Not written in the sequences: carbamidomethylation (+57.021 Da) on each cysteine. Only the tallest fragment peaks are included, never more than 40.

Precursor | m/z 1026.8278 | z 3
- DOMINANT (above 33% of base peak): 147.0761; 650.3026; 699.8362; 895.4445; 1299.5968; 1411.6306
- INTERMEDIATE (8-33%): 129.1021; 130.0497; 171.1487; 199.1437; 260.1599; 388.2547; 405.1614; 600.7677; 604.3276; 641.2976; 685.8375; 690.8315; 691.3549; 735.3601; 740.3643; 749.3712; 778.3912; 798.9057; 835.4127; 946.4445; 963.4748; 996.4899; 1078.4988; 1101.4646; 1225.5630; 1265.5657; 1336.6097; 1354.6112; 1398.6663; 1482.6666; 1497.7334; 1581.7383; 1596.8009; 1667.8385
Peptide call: VVTAAHCGVTTSDVVVAGEFDQGSSSEKIQ
Posterior probability: 0.99
Molecular formula: C129H208N36O49S
Intensity explained: 91%
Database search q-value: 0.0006
Protein's organism: Bos taurus
Observed mass: 3077.462 Da
Specificity: one end was not made by the enzyme
Stretches of unproven order: T3-V9, T11-D13, S26-E27
Ion assignments: y1-NH3+ (130.0497), y1+ (147.0761), a2+ (171.1487), b2+ (199.1437), y2+ (260.1599), y3+ (388.2547), internal TTSD (405.1614), y5+ (604.3276), b13-H2O++ (641.2976), b13++ (650.3026), b14-H2O++ (690.8315), y6+ (691.3549), b14++ (699.8362), b15-H2O++ (740.3643), b15++ (749.3712), y7+ (778.3912), b16++ (798.9057), y8+ (835.4127), b9+ (895.4445), y9-NH3+ (946.4445), y9+ (963.4748), b10+ (996.4899), y10+ (1078.4988), y11+ (1225.5630), b13+ (1299.5968), y12-H2O+ (1336.6097), y12+ (1354.6112), b14+ (1398.6663), y13+ (1411.6306), y14+ (1482.6666), b15+ (1497.7334), y15+ (1581.7383), b16+ (1596.8009), b17+ (1667.8385)

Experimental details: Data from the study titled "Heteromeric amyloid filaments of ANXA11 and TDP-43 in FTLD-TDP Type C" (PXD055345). This one is from Homo sapiens. The sample: material: prefrontal cortex, sarkosyl-insoluble filament extract; clinical group: FTLD-TDP type C; extract: sarkosyl-insoluble, chymotrypsin digest; fraction: 4. The sample was digested using chymotrypsin. Fragment spectra were generated by HCD and measured on Q Exactive Plus.